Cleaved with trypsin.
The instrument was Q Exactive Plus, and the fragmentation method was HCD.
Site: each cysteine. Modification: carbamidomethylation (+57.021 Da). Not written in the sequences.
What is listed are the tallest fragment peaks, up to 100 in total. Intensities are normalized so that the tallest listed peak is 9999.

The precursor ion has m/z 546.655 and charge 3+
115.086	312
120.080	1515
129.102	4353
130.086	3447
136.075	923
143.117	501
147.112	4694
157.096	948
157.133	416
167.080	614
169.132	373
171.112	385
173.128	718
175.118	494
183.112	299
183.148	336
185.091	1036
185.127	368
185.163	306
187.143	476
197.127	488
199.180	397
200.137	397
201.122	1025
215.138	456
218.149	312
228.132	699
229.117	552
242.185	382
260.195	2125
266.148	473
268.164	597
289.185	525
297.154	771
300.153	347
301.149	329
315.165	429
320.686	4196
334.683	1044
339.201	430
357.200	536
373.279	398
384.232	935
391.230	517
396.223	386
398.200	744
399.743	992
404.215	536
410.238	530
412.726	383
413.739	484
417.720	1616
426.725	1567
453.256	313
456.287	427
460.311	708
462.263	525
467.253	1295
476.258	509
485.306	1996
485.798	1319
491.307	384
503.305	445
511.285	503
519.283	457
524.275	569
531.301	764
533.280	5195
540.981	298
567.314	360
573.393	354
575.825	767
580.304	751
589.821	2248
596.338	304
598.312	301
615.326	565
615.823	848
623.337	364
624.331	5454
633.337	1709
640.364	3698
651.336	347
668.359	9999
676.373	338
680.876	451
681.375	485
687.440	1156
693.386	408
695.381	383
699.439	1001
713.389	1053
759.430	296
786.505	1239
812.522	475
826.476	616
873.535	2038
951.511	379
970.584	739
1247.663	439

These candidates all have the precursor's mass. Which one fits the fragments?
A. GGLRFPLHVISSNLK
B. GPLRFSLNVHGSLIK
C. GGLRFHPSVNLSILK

Best fit: C

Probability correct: 99%
Fragment matches: 668.36: b6, 624.33: b12-H2O++, 533.28: b10++, 147.11: y1, 129.10: y1-H2O, 640.36: a6, 130.09: y1-NH3, 589.82: b11++, 260.20: y2, 873.54: y8, 633.34: b12++, 417.72: b8-H2O++, 426.73: b8++, 120.08: imm F, 485.80: y9++, 467.25: b9-H2O++, 786.51: y7, 687.44: y6, 334.68: b6++, 185.09: internal PS, 201.12: internal LS, 157.10: internal PS-CO, 384.23: b4, 297.15: internal NLS-H2O, 531.30: b5, 398.20: internal PSVN, 970.58: y9, 173.13: internal LS-CO, 460.31: y4, 228.13: b3, 167.08: internal PS-H2O, 524.28: b10-H2O++, 476.26: b9++, 511.29: internal PSVNL, 143.12: internal GL-CO, 681.38: b13-H2O++ iso1, 187.14: y3++, 680.88: b13-H2O++, 503.31: a5, 1247.66: b12-H2O, 315.17: internal NLS, 373.28: y3, 200.14: a3, 171.11: internal GL, 242.19: y2-H2O, 951.51: b9, 573.39: y5, 651.34: b6-NH3, 301.15: internal SVN, 598.31: internal PSVNLS, 183.11: internal LS-H2O, 540.98: parent-NH3+++
Probably mixed in: RAKLEDILTIPVAAK [z=3] - 218.15: y2, 289.19: y3, 485.31: y5, 699.44: y7, 713.39: b6, 812.52: y8, 826.48: b7